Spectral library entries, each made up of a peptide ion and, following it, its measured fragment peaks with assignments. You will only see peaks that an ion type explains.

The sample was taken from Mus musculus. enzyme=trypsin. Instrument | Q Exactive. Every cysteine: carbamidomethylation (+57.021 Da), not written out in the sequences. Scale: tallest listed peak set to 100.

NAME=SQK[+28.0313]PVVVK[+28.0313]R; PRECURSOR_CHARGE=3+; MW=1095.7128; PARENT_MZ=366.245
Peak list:
1. 84.045 <9> immonium Q-NH3
2. 112.087 <20> immonium R-NH3
3. 157.109 <10> y1-H2O
4. 158.093 <12> y1-NH3
5. 175.119 <100> y1
6. 215.661 <9> y3++
7. 265.195 <10> y4++
8. 331.246 <18> y2
9. 360.574 <10> prec-NH3+++
10. 363.255 <15> y6++
11. 372.225 <22> b3
12. 413.285 <9> y3-NH3
13. 430.317 <30> y3
14. 441.320 <17> y7++
15. 529.383 <17> y4
16. 568.346 <23> b5
Reliability: 90%

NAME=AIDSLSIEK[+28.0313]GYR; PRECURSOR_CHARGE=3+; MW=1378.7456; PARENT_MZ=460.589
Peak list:
1. 136.076 <9> immonium Y
2. 157.133 <100> a2
3. 158.092 <4> y1-NH3
4. 173.128 <16> internal SL-CO
5. 175.071 <7> internal DS-CO
6. 175.119 <25> y1
7. 183.113 <4> internal SL-H2O
8. 185.128 <16> b2
9. 201.123 <9> internal SL
10. 203.066 <9> internal DS
11. 276.168 <9> y4++
12. 298.140 <8> internal IDS-H2O
13. 316.150 <4> internal IDS
14. 395.200 <7> y3
15. 397.233 <6> y6++
16. 440.747 <21> y7++
17. 497.290 <14> y8++
18. 531.800 <4> y9-H2O++
19. 540.806 <46> y9++
20. 551.331 <12> y4
21. 589.314 <10> y10-H2O++
22. 598.319 <75> y10++
23. 680.372 <12> y5
24. 793.460 <8> y6
25. 863.465 <5> y7-NH3
26. 880.488 <21> y7
Reliability: 90%